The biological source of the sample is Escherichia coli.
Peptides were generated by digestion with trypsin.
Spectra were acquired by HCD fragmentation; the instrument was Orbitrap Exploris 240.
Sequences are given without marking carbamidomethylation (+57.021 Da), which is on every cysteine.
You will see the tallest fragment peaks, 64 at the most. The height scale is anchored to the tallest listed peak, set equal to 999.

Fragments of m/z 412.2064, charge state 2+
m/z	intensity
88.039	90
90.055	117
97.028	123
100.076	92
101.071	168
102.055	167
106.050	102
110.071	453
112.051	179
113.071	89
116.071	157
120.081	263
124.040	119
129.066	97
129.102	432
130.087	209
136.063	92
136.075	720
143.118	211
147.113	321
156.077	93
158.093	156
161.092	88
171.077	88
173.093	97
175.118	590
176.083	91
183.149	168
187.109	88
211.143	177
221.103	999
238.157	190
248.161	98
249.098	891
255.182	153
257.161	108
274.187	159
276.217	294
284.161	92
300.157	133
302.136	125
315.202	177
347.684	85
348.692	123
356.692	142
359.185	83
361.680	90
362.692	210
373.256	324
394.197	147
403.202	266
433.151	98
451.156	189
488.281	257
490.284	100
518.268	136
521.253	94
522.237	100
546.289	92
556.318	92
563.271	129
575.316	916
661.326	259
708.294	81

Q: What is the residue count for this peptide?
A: Its length is 7 residues.

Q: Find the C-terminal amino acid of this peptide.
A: R, arginine.

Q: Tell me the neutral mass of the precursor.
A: By the relation M = (m/z − 1.00728) × 2, M is 822.398 Da.

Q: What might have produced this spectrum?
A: [Gln->pyro-Glu]-QHSDVVR (confident, 99%)

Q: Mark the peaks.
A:
mz,ion
88.039,imm(D)
101.071,imm(Q)
110.071,imm(H)
158.093,y1-NH3
175.118,y1
221.103,a2
249.098,b2
257.161,y2-NH3
274.187,y2
302.136,internal SDV
347.684,y6-H2O^2+
356.692,y6^2+
373.256,y3
403.202,prec-H2O^2+
433.151,b4-H2O
451.156,b4
488.281,y4
575.316,y5

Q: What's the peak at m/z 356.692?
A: It is y6^2+ at m/z 356.692: the last 6 residues (HSDVVR), charge 2+.